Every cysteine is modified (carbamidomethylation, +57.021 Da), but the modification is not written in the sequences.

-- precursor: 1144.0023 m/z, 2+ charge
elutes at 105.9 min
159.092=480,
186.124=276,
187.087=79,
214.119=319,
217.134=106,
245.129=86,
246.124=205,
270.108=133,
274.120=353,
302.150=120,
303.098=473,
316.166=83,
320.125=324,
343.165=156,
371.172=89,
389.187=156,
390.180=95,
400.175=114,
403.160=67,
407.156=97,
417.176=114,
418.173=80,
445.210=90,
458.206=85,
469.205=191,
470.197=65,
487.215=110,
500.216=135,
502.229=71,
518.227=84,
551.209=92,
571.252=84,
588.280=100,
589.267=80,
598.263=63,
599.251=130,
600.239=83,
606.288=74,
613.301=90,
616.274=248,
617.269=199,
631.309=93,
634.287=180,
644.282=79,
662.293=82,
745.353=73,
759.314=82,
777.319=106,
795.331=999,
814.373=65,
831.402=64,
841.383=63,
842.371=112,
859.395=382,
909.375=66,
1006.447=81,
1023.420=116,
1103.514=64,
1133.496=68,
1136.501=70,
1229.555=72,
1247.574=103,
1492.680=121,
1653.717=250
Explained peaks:
| m/z | ion |
|---|---|
| 320.13 | y2+ +WD |
| 407.16 | y3+ +S |
| 551.21 | y5+ +GS |
| 795.33 | y7+ +PF |
| 909.38 | y8+ +N |
| 1023.42 | y10+ +GG |
| 1136.50 | y11+ +L |
| 1653.72 | y16+ |
| 214.12 | b2+ +NV |
| 343.17 | b3+ +E |
| 487.22 | b5+ +GS |
| 634.29 | b6+ +F |
| 1492.68 | b15+ |
| 777.32 | y7-H2O+ |
| 469.21 | b5-H2O+ |
| 616.27 | b6-H2O+ |
| 1133.50 | b11-H2O+ |
| 186.12 | a2+ |
| 606.29 | a6+ |
| 217.13 | internal-FP-CO |
| 245.13 | internal-FP |
| 246.12 | internal-SW-CO |
| 270.11 | internal-PGD |
| 274.12 | internal-SW |
| 302.15 | internal-FPG |
| 417.18 | internal-FPGD |
| 418.17 | internal-GSSW |
| 518.23 | internal-PGDFT |
| 631.31 | internal-PGDFTL |
| 662.29 | internal-PFGSSW |
| 159.09 | immonium W |
Top candidate: NVEGSFPGDFTLGGNPFGSSWD
Assignment confidence: almost certain
Monoisotopic mass: 2285.9865 Da
Precursor mass error: +1.5 ppm
Share of listed intensity explained: 61%
Bonds covered: 11 of 21
Measured neutral mass: 2285.990 Da

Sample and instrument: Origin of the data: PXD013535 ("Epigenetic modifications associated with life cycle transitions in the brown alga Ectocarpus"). This sample is of Ectocarpus siliculosus origin. Sample conditions: strain: Ec32; material: histones from isolated nuclei; extract: acid-extracted histones, SDS-PAGE gel band, protease digest. Digested with trypsin. Instrument: Q Exactive HF-X; fragmentation: HCD.